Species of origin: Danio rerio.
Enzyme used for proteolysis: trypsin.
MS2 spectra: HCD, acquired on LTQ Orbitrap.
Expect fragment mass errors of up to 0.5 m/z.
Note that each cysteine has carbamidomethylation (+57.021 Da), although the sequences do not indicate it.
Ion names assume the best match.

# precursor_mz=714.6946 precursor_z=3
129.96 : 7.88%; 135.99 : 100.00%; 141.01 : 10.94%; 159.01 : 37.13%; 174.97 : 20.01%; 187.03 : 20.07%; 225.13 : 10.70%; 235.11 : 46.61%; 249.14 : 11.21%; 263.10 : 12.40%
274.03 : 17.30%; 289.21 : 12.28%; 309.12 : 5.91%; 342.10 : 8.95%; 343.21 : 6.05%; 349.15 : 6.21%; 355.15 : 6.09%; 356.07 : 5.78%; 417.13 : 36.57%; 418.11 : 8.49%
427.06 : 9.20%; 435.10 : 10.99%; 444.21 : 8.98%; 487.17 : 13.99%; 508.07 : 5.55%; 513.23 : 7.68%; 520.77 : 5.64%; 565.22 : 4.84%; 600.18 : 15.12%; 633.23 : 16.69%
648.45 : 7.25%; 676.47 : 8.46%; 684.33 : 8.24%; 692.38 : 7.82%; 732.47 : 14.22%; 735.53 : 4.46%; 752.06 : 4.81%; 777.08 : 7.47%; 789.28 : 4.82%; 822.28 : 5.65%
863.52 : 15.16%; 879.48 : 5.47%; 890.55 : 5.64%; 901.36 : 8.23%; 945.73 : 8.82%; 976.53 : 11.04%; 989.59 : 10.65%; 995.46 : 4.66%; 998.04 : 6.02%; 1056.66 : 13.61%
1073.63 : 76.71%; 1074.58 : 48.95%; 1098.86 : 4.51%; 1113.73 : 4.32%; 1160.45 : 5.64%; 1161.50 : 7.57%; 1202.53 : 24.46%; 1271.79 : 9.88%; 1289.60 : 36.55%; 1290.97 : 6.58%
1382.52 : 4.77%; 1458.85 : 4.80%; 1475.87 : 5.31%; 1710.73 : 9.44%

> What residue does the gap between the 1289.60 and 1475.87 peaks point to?
The two peaks differ by 186.27; this matches tryptophan (W), residue mass 186.08.

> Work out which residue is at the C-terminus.
It is lysine (K).

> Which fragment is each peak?
417.13  y3
633.23  y5
732.47  y6
976.53  y8
1073.63  y9
1202.53  y10
1289.60  y11
1475.87  y12
263.10  b2
129.96  y1-NH3
989.59  b17-H2O^2
235.11  a2
863.52  y7 or b15^2
135.99  imm. Y
159.01  imm. W
418.11  y3 iso1
1074.58  y9 iso1

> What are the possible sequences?
VYIGSFWSEPLMVTDNRK
P(correct): 0.99
Close rivals: nothing close

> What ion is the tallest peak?
The peak at m/z 135.99 is assigned to imm. Y, which represents the immonium ion of tyrosine.

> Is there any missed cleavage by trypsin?
1, after R17.

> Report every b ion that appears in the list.
b2.